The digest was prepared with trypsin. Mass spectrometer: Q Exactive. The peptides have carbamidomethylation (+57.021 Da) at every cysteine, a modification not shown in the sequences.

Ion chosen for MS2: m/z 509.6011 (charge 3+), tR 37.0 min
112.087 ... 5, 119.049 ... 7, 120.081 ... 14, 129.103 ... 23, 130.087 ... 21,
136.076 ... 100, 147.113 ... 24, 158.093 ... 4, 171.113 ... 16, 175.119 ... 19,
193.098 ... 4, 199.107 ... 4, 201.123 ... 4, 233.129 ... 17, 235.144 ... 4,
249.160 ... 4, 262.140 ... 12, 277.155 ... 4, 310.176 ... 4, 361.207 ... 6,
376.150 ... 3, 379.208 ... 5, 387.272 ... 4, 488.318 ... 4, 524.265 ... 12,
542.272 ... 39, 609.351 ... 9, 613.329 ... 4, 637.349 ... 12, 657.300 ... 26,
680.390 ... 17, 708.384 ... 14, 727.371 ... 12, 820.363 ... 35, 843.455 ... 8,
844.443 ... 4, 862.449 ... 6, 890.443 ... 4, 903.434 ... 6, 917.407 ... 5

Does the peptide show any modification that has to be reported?
No modification to report.

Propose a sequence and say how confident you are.
VLRDENYLYVDK (0.99)

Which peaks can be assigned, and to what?
imm R-NH3 = 112.09; y_1-H2O+ = 129.10; y_1-NH3+ = 130.09; imm Y = 136.08; y_1+ = 147.11; internal YL-CO = 249.16; y_2+ = 262.14; internal YL = 277.16; y_5-H2O++ = 310.18; y_3+ = 361.21; y_4+ = 524.27; b_5+ = 613.33; y_5+ = 637.35; b_6+ = 727.37; b_7+ = 890.44